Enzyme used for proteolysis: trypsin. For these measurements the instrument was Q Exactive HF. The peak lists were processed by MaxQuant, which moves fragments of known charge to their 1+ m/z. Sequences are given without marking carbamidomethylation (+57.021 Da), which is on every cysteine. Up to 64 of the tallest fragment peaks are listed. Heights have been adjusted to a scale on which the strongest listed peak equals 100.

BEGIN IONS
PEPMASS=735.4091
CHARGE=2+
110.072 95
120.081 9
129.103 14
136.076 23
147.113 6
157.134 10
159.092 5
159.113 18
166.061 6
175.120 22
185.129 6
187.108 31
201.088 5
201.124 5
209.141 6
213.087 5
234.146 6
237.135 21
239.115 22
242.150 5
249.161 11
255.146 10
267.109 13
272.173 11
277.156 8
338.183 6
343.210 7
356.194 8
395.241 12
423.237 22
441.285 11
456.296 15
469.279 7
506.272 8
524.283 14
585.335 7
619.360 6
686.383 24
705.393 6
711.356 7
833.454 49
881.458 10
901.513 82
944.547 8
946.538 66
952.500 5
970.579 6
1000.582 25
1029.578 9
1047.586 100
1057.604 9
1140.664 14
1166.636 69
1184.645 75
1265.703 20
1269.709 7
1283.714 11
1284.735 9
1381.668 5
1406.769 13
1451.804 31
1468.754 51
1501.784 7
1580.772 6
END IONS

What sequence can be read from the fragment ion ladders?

Precursor neutral mass is 1468.804 Da (m/z 735.4091, charge state 2+).

y ions, from the C-terminus, starting at water plus a proton (19.018):
y1 175.120: +156.102 = R
y2 272.173: +97.053 = P
y3 343.210: +71.037 = A
y4 456.296: +113.086 = L/I
y5 585.335: +129.039 = E
y6 686.383: +101.048 = T
y7 833.454: +147.071 = F
y8 946.538: +113.084 = L/I
y9 1047.586: +101.048 = T
y10 1184.645: +137.059 = H
y11 1283.714: +99.069 = V
Last y -> MH+ (whole peptide): 186.10 = possibly W, or S + V (order not shown)

b ladder, starting at 1.007 for a proton, read from the N-terminus:
b2 187.108: +186.101 = possibly S + V (order not shown)
b4 423.237: +236.129 = possibly H + V (order not shown)
b5 524.283: +101.046 = T

The steps fix [186.101 Da]VHTLFTELAPR, where a mass stands for residues that they leave open. Any L could be I.

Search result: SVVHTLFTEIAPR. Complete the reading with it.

The gap of 186.101 is SV, calculated 186.100.
The whole peptide comes to 1468.804 Da, against 1468.804 measured.

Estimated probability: 99%
Ions assigned:
y1 175.120
y2 272.173
y3 343.210
y4 456.296
y5 585.335
y6 686.383
y7 833.454
y8 946.538
y9 1047.586
y10 1184.645
y11 1283.714
b2 187.108
b4 423.237
b5 524.283
y2-NH3 255.146
y9-H2O 1029.578
y10-H2O 1166.636
y11-H2O 1265.703
b5-H2O 506.272
b6-H2O 619.360
a2 159.113
a4 395.241
int(IA-CO) 157.134
int(IA) 185.129
int(VH-CO) 209.141
int(VH) 237.135
int(HT) 239.115
int(VHT) 338.183
imm H 110.072
imm F 120.081